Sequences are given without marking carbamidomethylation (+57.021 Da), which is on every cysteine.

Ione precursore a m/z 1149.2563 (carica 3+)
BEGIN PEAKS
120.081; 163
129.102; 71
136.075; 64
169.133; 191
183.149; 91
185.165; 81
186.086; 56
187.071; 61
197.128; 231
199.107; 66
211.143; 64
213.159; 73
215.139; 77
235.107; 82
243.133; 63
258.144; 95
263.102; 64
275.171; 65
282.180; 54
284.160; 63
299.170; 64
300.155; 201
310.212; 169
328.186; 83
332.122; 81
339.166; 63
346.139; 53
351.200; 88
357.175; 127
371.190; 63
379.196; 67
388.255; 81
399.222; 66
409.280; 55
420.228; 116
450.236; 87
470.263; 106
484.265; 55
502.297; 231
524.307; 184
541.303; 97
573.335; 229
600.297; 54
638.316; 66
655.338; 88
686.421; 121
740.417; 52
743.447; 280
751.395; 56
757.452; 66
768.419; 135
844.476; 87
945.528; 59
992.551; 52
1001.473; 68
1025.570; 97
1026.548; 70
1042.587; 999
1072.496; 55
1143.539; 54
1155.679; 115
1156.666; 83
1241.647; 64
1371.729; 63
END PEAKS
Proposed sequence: GEIVNSACGLAASSSPVIVDFSEIPTSALANLQK
Probability correct: 99%
Not ruled out: nothing close
Modified residues: only the fixed ones; Formula: C149H245N39O52S; Monoisotopic mass: 3444.7447 Da; Mass error: +0.7 ppm; Share of listed intensity explained: 76%; Bond coverage: 18 of 33; Protein's organism: Proteus mirabilis; Measured neutral mass: 3444.747 Da
What each peak is: 120.081 = immonium F | 129.102 = y1-H2O | 169.133 = int. PV-CO | 183.149 = int. IP-CO | 185.165 = int. IV-CO | 186.086 = int. AN | 187.071 = b2 | 197.128 = int. PV | 199.107 = int. PT | 211.143 = int. IP | 213.159 = int. IV | 215.139 = int. EI-CO | 235.107 = int. FS | 243.133 = int. EI | 258.144 = y2-NH3 | 263.102 = int. DF | 275.171 = y2 | 284.160 = int. SPV | 299.170 = int. LAN | 300.155 = b3 | 310.212 = int. PVI | 328.186 = int. IVD | 357.175 = int. PTSA | 371.190 = int. SSPV | 388.255 = y3 | 399.222 = b4 | 409.280 = int. PVIV | 470.263 = int. PTSAL | 502.297 = y4 | 524.307 = int. PVIVD | 573.335 = y5 | 600.297 = b6 | 686.421 = y6 | 740.417 = y7-NH3 | 751.395 = y14-NH3^2+ | 757.452 = y7 | 844.476 = y8 | 945.528 = y9 | 1001.473 = b10 | 1025.570 = y10-NH3 | 1042.587 = y10 | 1072.496 = b11 | 1143.539 = b12 | 1155.679 = y11 | 1371.729 = y13

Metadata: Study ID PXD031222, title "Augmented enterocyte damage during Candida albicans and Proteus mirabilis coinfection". Organisms in this study: Candida albicans and Proteus mirabilis HI4320. Conditions of this sample: strain: HI4320; medium: KBM cell culture medium; treatment: none (unconditioned medium); time: 5 h. The digesting enzyme was trypsin. The peptides were measured on Q Exactive HF.